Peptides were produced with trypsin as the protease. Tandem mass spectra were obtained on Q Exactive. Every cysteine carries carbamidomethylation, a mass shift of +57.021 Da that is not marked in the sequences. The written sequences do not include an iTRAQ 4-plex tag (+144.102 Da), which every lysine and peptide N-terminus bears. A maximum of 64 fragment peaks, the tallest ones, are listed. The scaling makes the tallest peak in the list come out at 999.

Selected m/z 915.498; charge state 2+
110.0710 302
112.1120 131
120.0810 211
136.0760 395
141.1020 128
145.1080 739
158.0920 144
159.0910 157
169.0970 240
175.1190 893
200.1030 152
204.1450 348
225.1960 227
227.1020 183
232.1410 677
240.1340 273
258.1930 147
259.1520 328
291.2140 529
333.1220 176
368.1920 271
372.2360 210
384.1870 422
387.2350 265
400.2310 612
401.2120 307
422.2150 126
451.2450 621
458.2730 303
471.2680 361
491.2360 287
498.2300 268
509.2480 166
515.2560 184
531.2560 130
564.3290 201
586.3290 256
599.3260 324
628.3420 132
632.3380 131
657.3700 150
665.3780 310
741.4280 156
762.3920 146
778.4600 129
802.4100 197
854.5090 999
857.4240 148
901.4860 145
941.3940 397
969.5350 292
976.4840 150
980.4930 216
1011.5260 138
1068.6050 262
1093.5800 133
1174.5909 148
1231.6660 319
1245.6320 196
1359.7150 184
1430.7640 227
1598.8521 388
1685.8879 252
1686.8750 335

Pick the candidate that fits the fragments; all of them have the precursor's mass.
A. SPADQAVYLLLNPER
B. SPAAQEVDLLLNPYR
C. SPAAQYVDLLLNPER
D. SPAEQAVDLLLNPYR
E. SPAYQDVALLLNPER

Final answer: C, SPAAQYVDLLLNPER. b and y ion matches: 11 for A, 9 for B, 18 for C, 5 for D and 11 for E.

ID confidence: 0.99
Ion assignments: 136.0760 -> imm Y; 141.1020 -> PA-CO internal; 145.1080 -> intact tag; 158.0920 -> y1-NH3; 169.0970 -> PA internal; 175.1190 -> y1; 200.1030 -> AQ internal; 204.1450 -> a1; 227.1020 -> PE internal; 232.1410 -> b1; 240.1340 -> PAA internal; 368.1920 -> PAAQ internal; 372.2360 -> a3; 384.1870 -> y3-NH3; 400.2310 -> b3; 401.2120 -> y3; 471.2680 -> b4; 498.2300 -> y4-NH3; 515.2560 -> y4; 531.2560 -> PAAQY internal; 599.3260 -> b5; 628.3420 -> y5; 741.4280 -> y6; 762.3920 -> b6; 854.5090 -> y7; 969.5350 -> y8; 976.4840 -> b8; 1068.6050 -> y9; 1231.6660 -> y10; 1359.7150 -> y11; 1430.7640 -> y12; 1598.8521 -> y14